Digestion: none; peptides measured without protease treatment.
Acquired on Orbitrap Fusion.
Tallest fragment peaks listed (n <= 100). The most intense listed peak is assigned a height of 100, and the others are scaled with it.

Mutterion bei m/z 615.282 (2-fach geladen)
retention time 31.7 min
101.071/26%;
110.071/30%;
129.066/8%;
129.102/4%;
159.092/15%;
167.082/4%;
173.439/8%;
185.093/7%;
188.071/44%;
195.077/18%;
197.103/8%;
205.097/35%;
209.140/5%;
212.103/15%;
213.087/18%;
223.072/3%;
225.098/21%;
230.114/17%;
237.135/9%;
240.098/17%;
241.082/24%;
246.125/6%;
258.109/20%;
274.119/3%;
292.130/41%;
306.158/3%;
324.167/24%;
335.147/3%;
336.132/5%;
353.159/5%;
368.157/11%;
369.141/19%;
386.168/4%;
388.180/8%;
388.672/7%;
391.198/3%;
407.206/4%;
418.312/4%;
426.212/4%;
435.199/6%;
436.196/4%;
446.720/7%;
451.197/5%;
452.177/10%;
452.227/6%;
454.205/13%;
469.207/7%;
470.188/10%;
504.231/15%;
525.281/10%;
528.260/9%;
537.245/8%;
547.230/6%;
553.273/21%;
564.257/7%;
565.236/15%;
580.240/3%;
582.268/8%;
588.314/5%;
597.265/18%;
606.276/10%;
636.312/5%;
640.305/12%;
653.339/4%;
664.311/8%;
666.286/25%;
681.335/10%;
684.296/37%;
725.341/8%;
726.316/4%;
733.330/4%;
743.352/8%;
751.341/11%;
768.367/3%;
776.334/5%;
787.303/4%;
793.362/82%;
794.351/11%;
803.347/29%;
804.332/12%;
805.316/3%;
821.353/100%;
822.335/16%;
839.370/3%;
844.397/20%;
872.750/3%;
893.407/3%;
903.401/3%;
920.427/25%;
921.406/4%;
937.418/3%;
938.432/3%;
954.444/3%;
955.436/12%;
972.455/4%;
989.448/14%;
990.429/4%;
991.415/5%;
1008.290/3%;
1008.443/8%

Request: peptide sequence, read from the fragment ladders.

Taking the precursor at m/z 615.282 with its charge of 2+, we get a neutral mass of 1228.549 Da.

The y ladder begins at 19.018 (water plus a proton) and is read from the C-terminus:
y1 205.097: +186.079 = W
y2 292.130: +87.033 = S
y3 391.198: +99.068 = V
y4 528.260: +137.062 = H
y6 743.352: +215.092 = maybe N + T, or Q + S; order not shown
y7 844.397: +101.045 = T
y8 972.455: +128.058 = Q
Subtract the last y ion from the whole peptide (MH+): 257.10 = maybe A + W, or E + Q; order not shown

b ladder as read from the N-terminus, with a proton (1.007) as the base:
b2 258.109: +257.102 = maybe A + W, or E + Q; order not shown
b3 386.168: +128.059 = Q
b(n) 839.370: +453.202 = an open gap
b(n) 938.432: +99.062 = V
MH+ minus water minus the last b ion: 273.11 = maybe S + W; order not shown

Putting the steps together: <257.102>QT<215.092>HVSW. This is not a full sequence.

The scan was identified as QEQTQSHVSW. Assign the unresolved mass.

- QE: calculated 257.101, observed 257.102
- QS: calculated 215.091, observed 215.092
Whole peptide: calculated 1228.547 Da, measured 1228.549.

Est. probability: 0.99
Ions assigned: 821.353 -> b7-18, 292.130 -> y2, 684.296 -> b6-18, 205.097 -> y1, 110.071 -> immonium H, 101.071 -> a1, 920.427 -> b8-18, 241.082 -> b2-17, 324.167 -> int(SHV), 225.098 -> int(SH), 258.109 -> b2, 844.397 -> y7, 369.141 -> b3-17, 597.265 -> b5-18, 230.114 -> a2, 240.098 -> b2-18, 822.335 -> b7-17, 504.231 -> b9-18^2+, 159.092 -> immonium W, 454.205 -> int(TQSH), 955.436 -> y8-17, 368.157 -> b3-18, 470.188 -> b4-17, 606.276 -> prec-18^2+, 237.135 -> int(HV), 528.260 -> y4, 725.341 -> y6-18, 197.103 -> int(SH-28), 743.352 -> y6, 1008.443 -> b9-17, 469.207 -> b4-18, 452.227 -> int(QSHV), 353.159 -> int(QSH), 209.140 -> int(HV-28), 921.406 -> b8-17, 972.455 -> y8, 726.316 -> y6-17, 386.168 -> b3, 938.432 -> b8, 954.444 -> y8-18, 839.370 -> b7, 335.147 -> int(QSH-18), 306.158 -> int(SHV-18), 274.119 -> y2-18, 391.198 -> y3